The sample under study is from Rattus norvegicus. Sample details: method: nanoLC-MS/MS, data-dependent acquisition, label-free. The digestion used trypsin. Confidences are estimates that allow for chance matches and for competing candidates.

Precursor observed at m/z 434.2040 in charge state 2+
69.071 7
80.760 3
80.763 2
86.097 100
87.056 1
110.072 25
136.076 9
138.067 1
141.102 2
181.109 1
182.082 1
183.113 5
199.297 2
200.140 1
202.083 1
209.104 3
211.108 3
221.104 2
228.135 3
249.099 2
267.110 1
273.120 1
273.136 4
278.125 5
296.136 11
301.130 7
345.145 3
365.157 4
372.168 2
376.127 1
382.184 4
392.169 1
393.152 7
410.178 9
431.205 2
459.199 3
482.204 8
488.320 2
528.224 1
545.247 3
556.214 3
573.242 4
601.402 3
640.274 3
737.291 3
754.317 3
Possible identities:
1. INSAHYY (medium)
Measured neutral mass: 866.393 Da
Peak labels: 182.082 is y1, 345.145 is y2, 482.204 is y3, 640.274 is y5, 754.317 is y6, 228.135 is b2, 737.291 is y6-NH3, 211.108 is b2-NH3, 200.140 is a2, 181.109 is int AH-CO, 202.083 is int NS, 209.104 is int AH, 273.120 is int NSA, 273.136 is int HY-CO, 278.125 is int SAH-H2O, 296.136 is int SAH, 301.130 is int HY, 372.168 is int AHY, 410.178 is int NSAH, 459.199 is int SAHY, 86.097 is L/I immonium, 87.056 is N immonium, 110.072 is H immonium, 136.076 is Y immonium